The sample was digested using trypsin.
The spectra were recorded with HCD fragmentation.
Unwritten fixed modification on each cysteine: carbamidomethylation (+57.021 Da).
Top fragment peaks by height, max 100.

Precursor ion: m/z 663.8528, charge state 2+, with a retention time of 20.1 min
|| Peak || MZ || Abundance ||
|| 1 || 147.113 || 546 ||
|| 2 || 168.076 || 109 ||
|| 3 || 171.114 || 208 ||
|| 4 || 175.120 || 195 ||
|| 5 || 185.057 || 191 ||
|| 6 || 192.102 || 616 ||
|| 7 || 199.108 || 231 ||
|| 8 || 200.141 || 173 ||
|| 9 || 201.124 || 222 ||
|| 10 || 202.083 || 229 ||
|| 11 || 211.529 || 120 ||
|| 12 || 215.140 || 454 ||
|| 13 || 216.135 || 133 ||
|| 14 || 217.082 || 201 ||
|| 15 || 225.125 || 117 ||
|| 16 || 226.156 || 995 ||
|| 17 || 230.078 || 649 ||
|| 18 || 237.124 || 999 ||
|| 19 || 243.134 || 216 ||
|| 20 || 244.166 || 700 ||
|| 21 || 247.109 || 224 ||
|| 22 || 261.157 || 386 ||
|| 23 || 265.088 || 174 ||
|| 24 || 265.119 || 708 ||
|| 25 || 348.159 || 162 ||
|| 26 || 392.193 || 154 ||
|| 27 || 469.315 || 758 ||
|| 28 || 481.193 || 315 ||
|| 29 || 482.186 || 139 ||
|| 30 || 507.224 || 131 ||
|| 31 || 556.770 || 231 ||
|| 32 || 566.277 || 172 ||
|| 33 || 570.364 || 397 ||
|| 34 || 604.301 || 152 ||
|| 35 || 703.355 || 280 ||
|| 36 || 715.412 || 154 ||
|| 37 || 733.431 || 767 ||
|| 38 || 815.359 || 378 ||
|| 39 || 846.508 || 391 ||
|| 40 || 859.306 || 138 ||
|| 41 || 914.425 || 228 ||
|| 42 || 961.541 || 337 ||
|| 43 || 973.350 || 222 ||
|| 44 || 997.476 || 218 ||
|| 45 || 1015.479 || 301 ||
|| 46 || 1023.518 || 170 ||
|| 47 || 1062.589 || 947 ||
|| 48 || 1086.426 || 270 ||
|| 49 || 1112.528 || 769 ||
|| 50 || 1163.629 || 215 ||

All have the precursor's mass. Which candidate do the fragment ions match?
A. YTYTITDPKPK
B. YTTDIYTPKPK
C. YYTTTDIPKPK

Answer: B

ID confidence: confident, 99%
Assignments: y1 (147.113); int(TP-CO) (171.114); int(TP) (199.108); int(TD) (217.082); y2-H2O (226.156); a2 (237.124); y2 (244.166); b2-H2O (247.109); b2 (265.119); b3-H2O (348.159); y4 (469.315); b4 (481.193); y5 (570.364); y6-H2O (715.412); y6 (733.431); y7 (846.508); y8 (961.541); y9 (1062.589); y10 (1163.629)